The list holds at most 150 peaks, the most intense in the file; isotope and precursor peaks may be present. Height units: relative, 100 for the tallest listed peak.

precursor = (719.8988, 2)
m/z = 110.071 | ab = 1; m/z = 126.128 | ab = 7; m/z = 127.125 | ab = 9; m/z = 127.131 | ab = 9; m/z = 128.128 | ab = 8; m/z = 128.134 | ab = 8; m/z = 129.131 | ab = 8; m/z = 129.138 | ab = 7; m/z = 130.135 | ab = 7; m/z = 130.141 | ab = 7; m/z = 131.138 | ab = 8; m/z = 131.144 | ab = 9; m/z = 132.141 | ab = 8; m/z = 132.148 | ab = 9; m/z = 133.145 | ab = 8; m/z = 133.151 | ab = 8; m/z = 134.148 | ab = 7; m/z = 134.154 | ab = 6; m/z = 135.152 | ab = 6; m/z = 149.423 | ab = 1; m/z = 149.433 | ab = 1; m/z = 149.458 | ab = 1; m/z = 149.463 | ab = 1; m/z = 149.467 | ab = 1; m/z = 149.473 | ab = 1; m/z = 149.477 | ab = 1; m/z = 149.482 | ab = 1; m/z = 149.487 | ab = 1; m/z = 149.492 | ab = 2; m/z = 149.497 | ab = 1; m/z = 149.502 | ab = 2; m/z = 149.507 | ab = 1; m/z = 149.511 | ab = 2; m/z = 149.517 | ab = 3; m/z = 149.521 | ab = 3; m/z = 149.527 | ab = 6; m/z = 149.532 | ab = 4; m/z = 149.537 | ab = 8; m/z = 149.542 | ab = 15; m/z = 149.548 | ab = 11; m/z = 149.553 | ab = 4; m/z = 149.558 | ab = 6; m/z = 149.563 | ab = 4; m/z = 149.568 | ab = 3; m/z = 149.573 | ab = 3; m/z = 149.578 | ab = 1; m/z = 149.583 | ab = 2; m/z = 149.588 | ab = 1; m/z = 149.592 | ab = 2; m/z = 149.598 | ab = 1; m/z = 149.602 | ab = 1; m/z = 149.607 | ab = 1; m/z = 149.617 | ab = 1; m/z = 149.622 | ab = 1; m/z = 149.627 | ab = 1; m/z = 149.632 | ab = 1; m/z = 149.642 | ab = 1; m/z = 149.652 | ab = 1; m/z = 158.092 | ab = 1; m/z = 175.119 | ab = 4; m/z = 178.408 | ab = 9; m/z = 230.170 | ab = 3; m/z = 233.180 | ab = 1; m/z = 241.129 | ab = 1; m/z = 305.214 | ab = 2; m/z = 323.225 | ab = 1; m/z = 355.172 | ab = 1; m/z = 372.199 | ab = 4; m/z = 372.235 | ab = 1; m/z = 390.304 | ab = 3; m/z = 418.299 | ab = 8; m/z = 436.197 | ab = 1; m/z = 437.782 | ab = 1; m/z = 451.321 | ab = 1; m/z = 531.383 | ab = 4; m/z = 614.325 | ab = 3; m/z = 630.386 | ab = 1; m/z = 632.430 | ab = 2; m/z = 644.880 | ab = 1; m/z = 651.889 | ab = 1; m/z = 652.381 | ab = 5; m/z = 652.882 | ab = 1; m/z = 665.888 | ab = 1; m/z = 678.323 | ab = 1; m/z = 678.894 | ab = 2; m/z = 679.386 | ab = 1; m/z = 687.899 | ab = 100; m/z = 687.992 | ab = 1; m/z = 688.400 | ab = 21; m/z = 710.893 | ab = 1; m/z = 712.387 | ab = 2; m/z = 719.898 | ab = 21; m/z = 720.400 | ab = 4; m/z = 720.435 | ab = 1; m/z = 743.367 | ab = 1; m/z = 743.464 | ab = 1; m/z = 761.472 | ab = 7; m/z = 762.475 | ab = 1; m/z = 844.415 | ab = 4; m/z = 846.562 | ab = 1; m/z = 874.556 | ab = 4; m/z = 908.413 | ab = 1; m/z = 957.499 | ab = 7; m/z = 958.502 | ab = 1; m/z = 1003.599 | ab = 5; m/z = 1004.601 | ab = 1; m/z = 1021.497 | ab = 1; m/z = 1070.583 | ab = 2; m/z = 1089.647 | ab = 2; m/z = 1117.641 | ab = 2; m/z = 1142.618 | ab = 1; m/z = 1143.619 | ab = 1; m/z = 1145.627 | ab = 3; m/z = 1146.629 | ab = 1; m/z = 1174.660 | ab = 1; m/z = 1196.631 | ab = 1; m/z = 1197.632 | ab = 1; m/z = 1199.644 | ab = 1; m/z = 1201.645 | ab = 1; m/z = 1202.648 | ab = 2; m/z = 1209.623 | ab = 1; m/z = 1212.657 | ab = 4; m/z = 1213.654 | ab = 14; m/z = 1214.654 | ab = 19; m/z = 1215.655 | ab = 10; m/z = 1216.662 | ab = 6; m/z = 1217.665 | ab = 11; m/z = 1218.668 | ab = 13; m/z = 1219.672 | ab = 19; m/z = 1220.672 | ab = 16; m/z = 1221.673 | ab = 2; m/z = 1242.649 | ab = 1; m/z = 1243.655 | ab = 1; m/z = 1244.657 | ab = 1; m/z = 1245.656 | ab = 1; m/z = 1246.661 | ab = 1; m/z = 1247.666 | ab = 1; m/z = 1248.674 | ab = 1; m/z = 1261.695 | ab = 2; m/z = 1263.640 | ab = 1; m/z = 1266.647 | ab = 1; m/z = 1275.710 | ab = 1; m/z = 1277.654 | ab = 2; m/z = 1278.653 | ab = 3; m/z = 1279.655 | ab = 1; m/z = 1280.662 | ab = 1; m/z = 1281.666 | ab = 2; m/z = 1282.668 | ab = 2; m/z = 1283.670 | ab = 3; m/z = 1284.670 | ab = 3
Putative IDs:
1) [+304.2071]-LITEIENM[+15.9949]R, 90%
Formula: C55[13C]7H108N14[15N]2O20S
Calculated monoisotopic mass: 1437.7822 Da
Matched intensity: 55%
From protein: Pre-mRNA-processing factor 39 (PRPF39, Q86UA1)
Marked peaks:
mz,ion
175.119,y1 +R
436.197,y3 +NM[+15.9949]
678.323,y5 +IE
908.413,y7 +TE
1021.497,y8 +I
418.299,b1 +[+304.2071]-L
531.383,b2 +I
632.430,b3 +T
761.472,b4 +E
874.556,b5 +I
1003.599,b6 +E
1117.641,b7 +N
158.092,y1-NH3
372.199,y3-CH4SO
614.325,y5-CH4SO
743.367,y6-CH4SO
844.415,y7-CH4SO
957.499,y8-CH4SO
743.464,b4-H2O
1246.661,b8-H2O
390.304,a1
846.562,a5
1089.647,a7
687.899,parent-CH4SO^2
710.893,parent-H2O^2
719.898,parent^2
305.214,tag ion
126.128,reporter ion
127.125,reporter ion
127.131,reporter ion
128.128,reporter ion
128.134,reporter ion
129.131,reporter ion
129.138,reporter ion
130.135,reporter ion
130.141,reporter ion
131.138,reporter ion
131.144,reporter ion
132.141,reporter ion
132.148,reporter ion
133.145,reporter ion
133.151,reporter ion
134.148,reporter ion
134.154,reporter ion
135.152,reporter ion
688.400,parent-CH4SO^2 isotope
720.400,parent^2 isotope
762.475,b4 isotope
958.502,y8-CH4SO isotope
1004.601,b6 isotope
1247.666,b8-H2O isotope
1248.674,b8-H2O 2nd isotope

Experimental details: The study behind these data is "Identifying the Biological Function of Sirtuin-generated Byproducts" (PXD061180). The sample derives from Homo sapiens. Conditions of this sample: strain: HCT116; material: cell lysate; extract: soluble fraction after 48-58 °C heat gradient; multiplexed treatments: water control, O-acetyl-ADP-ribose, ADP-ribose, nicotinamide, NAD, AMP (1 mM each). Proteins were cut into peptides with trypsin. Precursors were fragmented using HCD; instrument: Orbitrap Fusion Lumos.